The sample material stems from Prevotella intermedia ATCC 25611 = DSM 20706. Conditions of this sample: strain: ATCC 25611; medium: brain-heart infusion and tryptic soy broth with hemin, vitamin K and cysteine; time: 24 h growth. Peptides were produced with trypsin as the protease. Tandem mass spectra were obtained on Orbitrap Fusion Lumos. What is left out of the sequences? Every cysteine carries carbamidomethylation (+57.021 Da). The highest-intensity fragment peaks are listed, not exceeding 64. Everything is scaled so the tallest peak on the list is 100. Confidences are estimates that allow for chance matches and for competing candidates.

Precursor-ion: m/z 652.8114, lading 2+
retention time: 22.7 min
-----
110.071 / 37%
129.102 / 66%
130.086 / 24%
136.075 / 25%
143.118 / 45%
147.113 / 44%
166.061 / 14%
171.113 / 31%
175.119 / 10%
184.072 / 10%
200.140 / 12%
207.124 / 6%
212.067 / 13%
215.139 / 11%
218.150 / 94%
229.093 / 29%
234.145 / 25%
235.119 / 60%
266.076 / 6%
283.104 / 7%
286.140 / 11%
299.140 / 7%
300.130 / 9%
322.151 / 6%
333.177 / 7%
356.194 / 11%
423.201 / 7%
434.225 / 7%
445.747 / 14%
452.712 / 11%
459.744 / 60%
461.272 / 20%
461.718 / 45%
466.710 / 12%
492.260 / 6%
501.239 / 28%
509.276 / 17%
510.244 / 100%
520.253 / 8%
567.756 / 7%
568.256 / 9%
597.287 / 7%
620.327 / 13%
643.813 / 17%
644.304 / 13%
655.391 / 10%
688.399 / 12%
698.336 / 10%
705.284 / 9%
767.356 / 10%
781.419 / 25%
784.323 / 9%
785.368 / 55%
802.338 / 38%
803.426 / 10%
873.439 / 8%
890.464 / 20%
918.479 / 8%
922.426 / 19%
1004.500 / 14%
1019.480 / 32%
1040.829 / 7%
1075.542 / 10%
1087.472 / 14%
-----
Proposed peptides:
1) GLDPHSTYTDAK - 0.99
Modified residues: none
Share of listed intensity explained: 63%
Cleavages seen: 10 of 11
Neutral mass: 1303.608 Da
Labelled peaks:
m/z 147.11: y1
m/z 218.15: y2
m/z 333.18: y3
m/z 434.23: y4
m/z 597.29: y5
m/z 698.34: y6
m/z 785.37: y7
m/z 922.43: y8
m/z 461.72: y8(2+)
m/z 1019.48: y9
m/z 510.24: y9(2+)
m/z 567.76: y10(2+)
m/z 171.11: b2
m/z 286.14: b3
m/z 520.25: b5
m/z 1087.47: b10
m/z 129.10: y1-18
m/z 130.09: y1-17
m/z 200.14: y2-18
m/z 767.36: y7-18
m/z 452.71: y8-18(2+)
m/z 501.24: y9-18(2+)
m/z 143.12: a2
m/z 492.26: a5
m/z 207.12: int. PH-28
m/z 235.12: int. PH
m/z 322.15: int. PHS
m/z 423.20: int. PHST
m/z 110.07: imm(H)
m/z 136.08: imm(Y)
m/z 568.26: y10(2+)+i